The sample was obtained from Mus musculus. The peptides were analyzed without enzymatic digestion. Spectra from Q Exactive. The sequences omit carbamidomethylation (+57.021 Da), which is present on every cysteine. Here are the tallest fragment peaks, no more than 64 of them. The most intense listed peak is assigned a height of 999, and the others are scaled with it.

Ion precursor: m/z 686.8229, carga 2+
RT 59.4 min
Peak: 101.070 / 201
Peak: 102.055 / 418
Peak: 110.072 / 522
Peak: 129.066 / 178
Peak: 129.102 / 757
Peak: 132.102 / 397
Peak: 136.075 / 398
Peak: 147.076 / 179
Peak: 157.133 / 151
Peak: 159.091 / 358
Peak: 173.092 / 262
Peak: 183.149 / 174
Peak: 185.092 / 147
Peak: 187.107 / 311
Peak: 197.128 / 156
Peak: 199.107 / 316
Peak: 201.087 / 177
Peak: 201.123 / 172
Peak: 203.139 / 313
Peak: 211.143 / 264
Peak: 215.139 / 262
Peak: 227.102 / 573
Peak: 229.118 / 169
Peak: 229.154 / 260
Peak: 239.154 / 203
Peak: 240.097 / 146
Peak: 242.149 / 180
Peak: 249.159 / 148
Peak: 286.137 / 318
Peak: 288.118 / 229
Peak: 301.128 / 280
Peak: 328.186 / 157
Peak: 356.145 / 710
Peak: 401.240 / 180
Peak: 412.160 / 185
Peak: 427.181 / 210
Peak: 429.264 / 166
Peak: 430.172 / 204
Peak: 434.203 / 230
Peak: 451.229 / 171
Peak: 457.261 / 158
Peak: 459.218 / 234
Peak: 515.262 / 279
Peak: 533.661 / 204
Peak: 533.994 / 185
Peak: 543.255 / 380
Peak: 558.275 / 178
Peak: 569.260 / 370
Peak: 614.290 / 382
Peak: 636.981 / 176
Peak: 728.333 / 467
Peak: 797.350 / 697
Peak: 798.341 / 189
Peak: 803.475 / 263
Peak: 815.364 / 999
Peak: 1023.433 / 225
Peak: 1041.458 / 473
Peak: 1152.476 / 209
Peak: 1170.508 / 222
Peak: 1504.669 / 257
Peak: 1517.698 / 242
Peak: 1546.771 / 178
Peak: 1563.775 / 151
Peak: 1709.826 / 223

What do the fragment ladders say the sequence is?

Neutral mass 1371.631 Da (precursor m/z 686.8229, 2+).

y series from the C-terminal end, starting value H2O + H+ (19.018):
y1 132.102: +113.084 = L/I
y2 203.139: +71.037 = A
y(n) 558.275: +355.136 = a gap, not read here
The last y ion falls 814.36 short of MH+, which corresponds to a gap, not read here

b series, N-terminal residue first, counted from a proton (1.007):
b2 301.128: +300.121 = a gap, perhaps H + Y, or N + W
b3 430.172: +129.044 = E
b4 543.255: +113.083 = L/I
b5 614.290: +71.035 = A
b6 728.333: +114.043 = N
b7 815.364: +87.031 = S
b9 1041.458: +226.094 = a gap, perhaps E + P
b10 1170.508: +129.050 = E
From the last b ion to the whole peptide (MH+ - H2O): 184.12 = a gap, perhaps A + L/I

These steps get as far as {300.121}ELANS{226.094}EAL, leaving the gaps open. Mass does not tell L from I, so L stands for either.

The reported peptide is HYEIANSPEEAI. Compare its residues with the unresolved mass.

- HY: calculated 300.122, observed 300.121
- PE: calculated 226.095, observed 226.094
Calculated mass 1371.631 Da; observed 1371.631 Da.

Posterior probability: 99%
Peaks accounted for: 132.10 is y1; 203.14 is y2; 558.28 is y5; 301.13 is b2; 430.17 is b3; 543.26 is b4; 614.29 is b5; 728.33 is b6; 815.36 is b7; 1041.46 is b9; 1170.51 is b10; 412.16 is b3-H2O; 797.35 is b7-H2O; 798.34 is b7-NH3; 515.26 is a4; 356.15 is internal-PEE; 427.18 is internal-PEEA; 102.06 is imm. E; 110.07 is imm. H; 136.08 is imm. Y